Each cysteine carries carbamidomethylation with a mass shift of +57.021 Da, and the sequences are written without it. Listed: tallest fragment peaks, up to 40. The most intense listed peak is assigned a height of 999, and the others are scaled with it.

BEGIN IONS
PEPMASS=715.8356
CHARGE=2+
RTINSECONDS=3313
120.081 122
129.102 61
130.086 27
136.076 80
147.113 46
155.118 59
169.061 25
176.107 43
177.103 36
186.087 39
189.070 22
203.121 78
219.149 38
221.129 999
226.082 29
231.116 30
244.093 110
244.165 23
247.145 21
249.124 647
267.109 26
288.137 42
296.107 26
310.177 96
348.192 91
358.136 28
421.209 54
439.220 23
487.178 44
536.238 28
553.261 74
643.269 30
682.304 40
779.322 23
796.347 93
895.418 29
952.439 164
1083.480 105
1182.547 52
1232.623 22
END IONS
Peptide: TFVMGVNENEYK (secure)
Monoisotopic mass: 1429.6548 Da; Error: +1.3 ppm; Intensity explained: 89%; Observed mass: 1429.657 Da; Order taken from the database: T1-F2
What each peak is:
147.113  y1
310.177  y2
439.220  y3
553.261  y4
682.304  y5
796.347  y6
895.418  y7
952.439  y8
1083.480  y9
1182.547  y10
249.124  b2
348.192  b3
129.102  y1-H2O
130.086  y1-NH3
421.209  y3-H2O
536.238  y4-NH3
779.322  y6-NH3
231.116  b2-H2O
221.129  a2
189.070  MG internal
219.149  FV-CO internal
226.082  NE-H2O internal
244.093  NE internal
247.145  FV internal
288.137  VMG internal
358.136  NEN internal
487.178  NENE internal
120.081  imm. F
136.076  imm. Y

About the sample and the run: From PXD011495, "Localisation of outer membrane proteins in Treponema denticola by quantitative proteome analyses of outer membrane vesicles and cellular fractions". This one is from Treponema denticola ATCC 35405. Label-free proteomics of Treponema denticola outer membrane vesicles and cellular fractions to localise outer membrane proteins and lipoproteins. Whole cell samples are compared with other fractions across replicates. The sample: strain: ATCC 35405. The protein sample was treated with trypsin for digestion. The mass spectrometer used was Q Exactive, with HCD as the fragmentation method.